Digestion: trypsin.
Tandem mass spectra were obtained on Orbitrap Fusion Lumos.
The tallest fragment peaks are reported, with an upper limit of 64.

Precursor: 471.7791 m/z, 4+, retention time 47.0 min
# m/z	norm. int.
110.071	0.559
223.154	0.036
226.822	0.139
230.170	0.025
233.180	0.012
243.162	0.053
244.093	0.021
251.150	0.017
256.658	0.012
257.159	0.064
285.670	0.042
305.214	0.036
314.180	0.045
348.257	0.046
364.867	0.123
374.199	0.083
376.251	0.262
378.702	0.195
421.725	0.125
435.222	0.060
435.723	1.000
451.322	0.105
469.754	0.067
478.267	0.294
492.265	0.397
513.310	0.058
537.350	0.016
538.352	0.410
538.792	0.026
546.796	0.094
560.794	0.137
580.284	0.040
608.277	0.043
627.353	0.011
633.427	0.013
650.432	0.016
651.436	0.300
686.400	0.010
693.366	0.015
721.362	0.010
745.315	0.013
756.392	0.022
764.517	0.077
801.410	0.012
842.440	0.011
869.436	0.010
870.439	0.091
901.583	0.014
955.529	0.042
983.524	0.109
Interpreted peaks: 435.723 b6 2+, 110.071 immonium H, 538.352 y2, 492.265 b7 2+, 651.436 y3, 376.251 b1, 378.702 b5 2+, 560.794 b8 2+, 983.524 b7, 451.322 y1, 870.439 b6, 374.199 b8 3+, 764.517 y4, 257.159 b2 2+, 513.310 b2, 348.257 a1, 314.180 b4 2+, 285.670 b3 2+, 955.529 a7, 305.214 intact tag, 223.154 internal IH-CO, 756.392 b5, 244.093 internal EN, 251.150 internal IH, 901.583 y5, 633.427 y3-H2O, 627.353 b4, 842.440 a6, 686.400 y10 2+
Possible sequences:
1. [+304.2071]-AHGGENIHIISK[+304.2071] (confident)
Mods: a TMTpro tag on the N-terminus and a TMTpro tag on K12
Calculated mass: 1883.0874 Da
Share of listed intensity explained: 78%
Precursor neutral mass: 1883.087 Da